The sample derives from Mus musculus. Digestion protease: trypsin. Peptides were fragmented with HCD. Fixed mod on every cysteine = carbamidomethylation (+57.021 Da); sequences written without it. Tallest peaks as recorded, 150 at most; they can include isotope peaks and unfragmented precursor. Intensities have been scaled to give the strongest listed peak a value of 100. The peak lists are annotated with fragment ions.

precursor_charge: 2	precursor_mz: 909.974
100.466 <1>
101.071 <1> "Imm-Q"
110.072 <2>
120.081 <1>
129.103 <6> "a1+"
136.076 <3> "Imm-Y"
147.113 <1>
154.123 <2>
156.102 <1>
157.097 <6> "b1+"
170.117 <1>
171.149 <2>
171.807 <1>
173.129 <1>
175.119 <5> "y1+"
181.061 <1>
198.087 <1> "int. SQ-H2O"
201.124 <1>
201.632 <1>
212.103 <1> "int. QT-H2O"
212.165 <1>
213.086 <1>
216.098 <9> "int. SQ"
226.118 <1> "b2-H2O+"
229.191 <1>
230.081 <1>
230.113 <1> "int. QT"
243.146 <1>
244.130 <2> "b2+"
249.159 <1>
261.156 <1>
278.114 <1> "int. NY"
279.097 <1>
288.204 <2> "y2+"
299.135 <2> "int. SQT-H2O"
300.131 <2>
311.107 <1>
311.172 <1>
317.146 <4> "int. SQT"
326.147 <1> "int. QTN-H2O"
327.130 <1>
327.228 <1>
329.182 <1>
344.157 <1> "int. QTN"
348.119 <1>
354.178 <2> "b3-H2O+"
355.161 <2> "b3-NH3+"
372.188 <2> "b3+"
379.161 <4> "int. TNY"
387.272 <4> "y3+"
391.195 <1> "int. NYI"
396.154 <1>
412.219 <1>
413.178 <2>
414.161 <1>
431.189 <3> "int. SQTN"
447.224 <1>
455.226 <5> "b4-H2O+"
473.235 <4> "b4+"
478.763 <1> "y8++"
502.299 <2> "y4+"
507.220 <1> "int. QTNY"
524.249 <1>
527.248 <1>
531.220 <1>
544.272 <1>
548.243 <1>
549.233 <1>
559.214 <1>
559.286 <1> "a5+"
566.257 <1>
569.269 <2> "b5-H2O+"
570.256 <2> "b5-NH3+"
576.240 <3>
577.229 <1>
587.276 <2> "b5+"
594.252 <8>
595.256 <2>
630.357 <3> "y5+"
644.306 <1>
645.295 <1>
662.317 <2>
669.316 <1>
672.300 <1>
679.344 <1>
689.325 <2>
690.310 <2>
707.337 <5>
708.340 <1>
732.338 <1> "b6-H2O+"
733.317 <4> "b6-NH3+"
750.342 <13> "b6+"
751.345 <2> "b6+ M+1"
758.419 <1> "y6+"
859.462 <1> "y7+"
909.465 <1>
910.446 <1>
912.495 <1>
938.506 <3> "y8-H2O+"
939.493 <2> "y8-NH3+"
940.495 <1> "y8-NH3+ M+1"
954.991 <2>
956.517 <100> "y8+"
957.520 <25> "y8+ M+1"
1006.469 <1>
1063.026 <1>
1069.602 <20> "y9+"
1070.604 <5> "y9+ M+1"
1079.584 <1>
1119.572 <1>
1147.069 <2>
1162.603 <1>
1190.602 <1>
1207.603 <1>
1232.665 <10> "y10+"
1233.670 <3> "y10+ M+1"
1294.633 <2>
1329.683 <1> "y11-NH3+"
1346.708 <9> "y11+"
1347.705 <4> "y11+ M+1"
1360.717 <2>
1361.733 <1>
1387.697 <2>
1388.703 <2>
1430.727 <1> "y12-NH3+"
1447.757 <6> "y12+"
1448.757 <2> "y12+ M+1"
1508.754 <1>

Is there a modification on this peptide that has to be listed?
Yes, report carbamylation on the N-terminus.

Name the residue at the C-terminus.
R, that is, arginine.

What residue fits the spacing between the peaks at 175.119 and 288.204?
The peaks are 113.085 apart, matching leucine or isoleucine (L/I) with residue mass 113.084.

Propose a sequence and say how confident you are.
[+43.0058]-ISQTNYIPTQQDVLR 0.85

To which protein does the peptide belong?
Guanine nucleotide-binding protein G(i) subunit alpha-3 (Gnai3, Q9DC51), residues 162 to 176.